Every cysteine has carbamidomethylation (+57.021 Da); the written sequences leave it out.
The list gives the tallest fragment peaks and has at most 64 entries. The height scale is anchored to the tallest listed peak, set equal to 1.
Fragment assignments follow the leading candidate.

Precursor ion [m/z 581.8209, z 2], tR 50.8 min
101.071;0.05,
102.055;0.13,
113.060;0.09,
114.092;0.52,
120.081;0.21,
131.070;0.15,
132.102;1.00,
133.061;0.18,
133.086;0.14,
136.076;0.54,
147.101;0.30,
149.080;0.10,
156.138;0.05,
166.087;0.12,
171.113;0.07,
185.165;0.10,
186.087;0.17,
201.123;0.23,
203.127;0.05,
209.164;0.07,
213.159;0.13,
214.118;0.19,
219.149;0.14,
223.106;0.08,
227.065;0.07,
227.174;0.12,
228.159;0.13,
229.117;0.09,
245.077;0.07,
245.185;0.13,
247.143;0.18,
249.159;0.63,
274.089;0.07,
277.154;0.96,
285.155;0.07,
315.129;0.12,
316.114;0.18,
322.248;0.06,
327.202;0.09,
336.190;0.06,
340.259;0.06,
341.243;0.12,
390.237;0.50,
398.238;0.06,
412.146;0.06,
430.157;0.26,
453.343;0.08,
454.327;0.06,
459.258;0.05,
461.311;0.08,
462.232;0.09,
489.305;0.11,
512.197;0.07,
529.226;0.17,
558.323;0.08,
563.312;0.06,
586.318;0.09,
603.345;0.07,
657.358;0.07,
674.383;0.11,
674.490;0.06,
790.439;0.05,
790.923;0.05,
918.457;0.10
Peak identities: 132.102: y1 | 277.154: b2 | 249.159: a2 | 136.076: Y immonium | 114.092: y1-H2O | 390.237: b3 | 430.157: int NAED | 201.123: int DI-CO | 214.118: int VN | 316.114: int AED | 186.087: int NA | 213.159: int IV | 245.185: y2 | 102.055: E immonium | 227.174: y2-H2O | 315.129: int NAE | 674.383: b6 | 489.305: b4 | 918.457: b8 | 185.165: int IV-CO | 327.202: int IVN | 586.318: b5-NH3 | 229.117: int DI | 461.311: a4 | 285.155: int VNA | 603.345: b5 | 227.065: int ED-H2O | 657.358: b6-NH3 | 245.077: int ED | 398.238: int IVNA
Sequence: YLIVNAEDIL (prob. 0.99)
Modified residues: none | Formula: C54H87N11O17 | Monoisotopic mass: 1161.6281 Da | Mass error: -0.8 ppm | Cleavages seen: 7 of 9 | Specificity: one end was not made by the enzyme

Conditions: The proteins were cleaved with trypsin. The measurements used Q Exactive HF as the mass spectrometer and HCD for fragmentation.